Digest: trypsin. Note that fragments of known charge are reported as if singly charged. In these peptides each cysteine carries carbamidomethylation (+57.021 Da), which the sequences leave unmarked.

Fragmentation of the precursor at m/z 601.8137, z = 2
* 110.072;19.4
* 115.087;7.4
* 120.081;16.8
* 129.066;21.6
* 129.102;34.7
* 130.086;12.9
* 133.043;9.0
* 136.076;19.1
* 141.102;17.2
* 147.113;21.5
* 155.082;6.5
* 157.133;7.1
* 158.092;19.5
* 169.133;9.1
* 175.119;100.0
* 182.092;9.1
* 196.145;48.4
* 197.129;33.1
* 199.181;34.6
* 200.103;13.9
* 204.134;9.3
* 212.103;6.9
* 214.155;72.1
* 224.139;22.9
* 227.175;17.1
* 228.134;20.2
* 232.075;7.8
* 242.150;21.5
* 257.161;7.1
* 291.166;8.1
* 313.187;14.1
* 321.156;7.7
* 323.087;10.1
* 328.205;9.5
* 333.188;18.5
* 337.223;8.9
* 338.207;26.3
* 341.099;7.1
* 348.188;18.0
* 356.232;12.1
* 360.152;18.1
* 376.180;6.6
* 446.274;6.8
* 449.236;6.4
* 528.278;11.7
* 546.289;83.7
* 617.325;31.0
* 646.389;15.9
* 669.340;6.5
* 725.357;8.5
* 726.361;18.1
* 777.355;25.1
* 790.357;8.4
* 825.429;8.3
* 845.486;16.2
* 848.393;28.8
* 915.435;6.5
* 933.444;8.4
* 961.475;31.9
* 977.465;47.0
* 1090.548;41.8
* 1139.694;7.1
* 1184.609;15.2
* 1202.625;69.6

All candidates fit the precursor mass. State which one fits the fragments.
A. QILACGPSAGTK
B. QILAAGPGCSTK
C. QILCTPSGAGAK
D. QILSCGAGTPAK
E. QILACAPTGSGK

Answer E: QILACAPTGSGK. b and y ions matched: 6 for A, 5 for B, 4 for C, 4 for D and 11 for E.

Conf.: almost certain
Ions assigned:
546.29,y6
214.16,a2
1202.63,precursor
129.10,y1-H2O
961.48,y10
617.33,y7
848.39,y9
338.21,b3-NH3
777.36,y8
224.14,b2-H2O
242.15,b2
147.11,y1
348.19,y4
130.09,y1-NH3
528.28,y6-H2O
204.13,y2
133.04,imm C(cam)
337.22,b3-H2O
291.17,y3
449.24,y5